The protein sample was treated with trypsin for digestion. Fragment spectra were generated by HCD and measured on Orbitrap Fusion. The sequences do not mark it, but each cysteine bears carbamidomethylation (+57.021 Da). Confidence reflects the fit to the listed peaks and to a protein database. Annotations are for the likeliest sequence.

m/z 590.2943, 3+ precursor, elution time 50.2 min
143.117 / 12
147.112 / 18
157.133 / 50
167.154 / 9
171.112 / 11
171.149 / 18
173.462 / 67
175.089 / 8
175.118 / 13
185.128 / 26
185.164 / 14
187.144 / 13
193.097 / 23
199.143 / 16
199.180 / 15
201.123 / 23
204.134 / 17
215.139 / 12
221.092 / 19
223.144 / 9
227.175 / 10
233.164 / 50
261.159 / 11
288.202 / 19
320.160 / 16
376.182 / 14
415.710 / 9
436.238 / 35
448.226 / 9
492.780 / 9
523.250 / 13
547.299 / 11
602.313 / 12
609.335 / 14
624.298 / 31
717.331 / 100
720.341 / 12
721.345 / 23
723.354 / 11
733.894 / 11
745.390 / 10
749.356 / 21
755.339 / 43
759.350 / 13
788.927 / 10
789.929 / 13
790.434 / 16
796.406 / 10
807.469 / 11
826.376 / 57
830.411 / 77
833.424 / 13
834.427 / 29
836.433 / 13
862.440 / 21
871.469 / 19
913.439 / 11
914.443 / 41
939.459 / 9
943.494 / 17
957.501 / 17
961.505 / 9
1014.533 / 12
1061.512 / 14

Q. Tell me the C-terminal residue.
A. Lysine [K].

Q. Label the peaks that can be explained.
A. 147.112 y1 +K; 376.182 y3 +ND; 523.250 y4 +F; 624.298 y5 +T; 755.339 y6 +M; 826.376 y7 +A; 939.459 y8 +I; 717.331 b6; 830.411 b7 +I; 415.710 b7++; 943.494 b8 +I; 1014.533 b9 +A

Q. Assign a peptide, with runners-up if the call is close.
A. YRPNADIIAMTFNDK (99%)

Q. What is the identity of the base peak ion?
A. The signal at m/z 717.331 corresponds to b6, namely the first 6 residues (YRPNAD), charge 1+.

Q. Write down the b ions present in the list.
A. b6, b7, b8 and b9.

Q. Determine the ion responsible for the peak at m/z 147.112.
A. At m/z 147.112 the ion is y1, which denotes the last residue (K), charge 1+.